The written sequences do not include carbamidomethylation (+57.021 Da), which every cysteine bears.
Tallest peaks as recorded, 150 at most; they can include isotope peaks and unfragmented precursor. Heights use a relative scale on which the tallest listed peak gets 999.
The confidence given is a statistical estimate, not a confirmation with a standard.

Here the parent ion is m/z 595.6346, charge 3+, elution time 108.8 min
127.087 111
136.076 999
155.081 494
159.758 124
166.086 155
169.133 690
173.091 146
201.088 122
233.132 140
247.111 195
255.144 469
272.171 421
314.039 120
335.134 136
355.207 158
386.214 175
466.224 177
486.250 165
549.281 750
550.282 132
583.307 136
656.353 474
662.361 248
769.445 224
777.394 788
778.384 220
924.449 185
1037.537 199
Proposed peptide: EASTLVM[Oxidation]LFDIYNPR (50%) or EASTLVM[Oxidation]IFDIYNPR (50%)
Leucine and isoleucine cannot be told apart here.
Peak labels, assuming the first:
* 136.076 = immonium Y
* 173.091 = a2+
* 201.088 = b2+
* 247.111 = int VM[Oxidation]
* 255.144 = y2-NH3+
* 272.171 = y2+
* 386.214 = y3+
* 549.281 = y4+
* 550.282 = y4+ 13C
* 583.307 = b6-H2O+
* 662.361 = y5+
* 777.394 = y6+
* 924.449 = y7+
* 1037.537 = y8+

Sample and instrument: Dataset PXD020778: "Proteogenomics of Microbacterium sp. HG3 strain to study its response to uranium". The analysed material came from Microbacterium sp. Recorded for this sample: strain: HG3. Proteolytic enzyme: trypsin. Acquisition was done on Q Exactive HF.